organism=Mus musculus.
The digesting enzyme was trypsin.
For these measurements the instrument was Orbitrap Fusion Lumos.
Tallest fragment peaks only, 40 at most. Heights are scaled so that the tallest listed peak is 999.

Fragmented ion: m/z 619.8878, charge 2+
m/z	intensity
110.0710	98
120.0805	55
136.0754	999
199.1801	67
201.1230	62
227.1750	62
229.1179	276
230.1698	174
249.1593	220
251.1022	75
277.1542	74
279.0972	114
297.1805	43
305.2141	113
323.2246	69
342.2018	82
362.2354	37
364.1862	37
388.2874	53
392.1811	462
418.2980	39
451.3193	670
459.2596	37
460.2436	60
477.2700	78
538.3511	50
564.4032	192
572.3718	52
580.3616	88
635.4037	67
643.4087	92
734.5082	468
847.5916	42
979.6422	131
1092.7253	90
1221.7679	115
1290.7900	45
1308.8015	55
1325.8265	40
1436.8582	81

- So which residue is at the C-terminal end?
  Lysine, K.

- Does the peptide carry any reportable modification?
  Yes. The peptide carries the following: a TMTpro tag on K8.

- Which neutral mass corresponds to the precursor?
  1237.761 Da, calculated as (m/z − 1.00728) × 2.

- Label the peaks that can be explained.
  451.32 is y1 +K(tmtpro), 564.40 is y2 +L, 734.51 is y4 +LG, 847.59 is y5 +I, 229.12 is b2 +LD, 392.18 is b3 +Y, 201.12 is a2, 364.19 is a3, 199.18 is int IL-CO, 227.18 is int IL, 249.16 is int YI-CO, 251.10 is int DY-CO, 277.15 is int YI, 279.10 is int DY, 136.08 is Y immonium, 305.21 is cleaved tag

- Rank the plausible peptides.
  LDYILGLK(tmtpro) (prob. 98%)

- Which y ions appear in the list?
  y1, y2, y4 and y5.

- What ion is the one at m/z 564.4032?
  m/z 564.4032 is y2: the last 2 residues (LK), charge 1+.

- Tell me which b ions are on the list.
  b2 and b3.

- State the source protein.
  Small ribosomal subunit protein uS4 (Rps9, Q6ZWN5), residues 94 to 101.